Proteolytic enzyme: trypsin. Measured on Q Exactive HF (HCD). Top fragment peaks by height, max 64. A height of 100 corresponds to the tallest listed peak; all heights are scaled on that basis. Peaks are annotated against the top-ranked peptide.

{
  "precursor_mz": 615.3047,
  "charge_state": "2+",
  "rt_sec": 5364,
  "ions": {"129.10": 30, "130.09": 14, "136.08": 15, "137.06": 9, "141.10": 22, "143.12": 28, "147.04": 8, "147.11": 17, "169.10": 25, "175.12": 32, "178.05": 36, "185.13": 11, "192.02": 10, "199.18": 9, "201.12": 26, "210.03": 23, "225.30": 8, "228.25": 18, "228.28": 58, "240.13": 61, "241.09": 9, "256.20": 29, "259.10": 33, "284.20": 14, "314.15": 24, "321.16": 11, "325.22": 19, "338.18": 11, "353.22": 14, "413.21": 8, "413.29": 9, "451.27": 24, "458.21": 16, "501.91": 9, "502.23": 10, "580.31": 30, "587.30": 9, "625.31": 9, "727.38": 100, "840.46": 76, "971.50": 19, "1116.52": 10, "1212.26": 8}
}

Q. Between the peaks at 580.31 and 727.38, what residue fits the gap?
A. A residue mass of 147.07, that of phenylalanine (F), matches the observed gap of 147.07.

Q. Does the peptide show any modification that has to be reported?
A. No reportable modification.

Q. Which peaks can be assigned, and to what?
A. immonium Y 136.08, y1 175.12, b3-H2O 241.09, b3 259.10, y2-NH3 321.16, y2 338.18, y3 451.27, y4 580.31, y5 727.38, y6 840.46, y7 971.50

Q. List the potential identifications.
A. GSNMLFEIYR
P(correct): 0.99

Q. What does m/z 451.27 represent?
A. m/z 451.27 is y3: the last 3 residues (IYR), charge 1+.

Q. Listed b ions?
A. b3.

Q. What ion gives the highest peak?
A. mz=727.38; ion=y5; description=the last 5 residues (FEIYR), charge 1+

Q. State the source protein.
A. Venom dipeptidyl peptidase 4-like (LOC112454414, A0A6J1PQI7, Temnothorax curvispinosus), residues 470 to 479 (not unique: other genes encoding it, 2).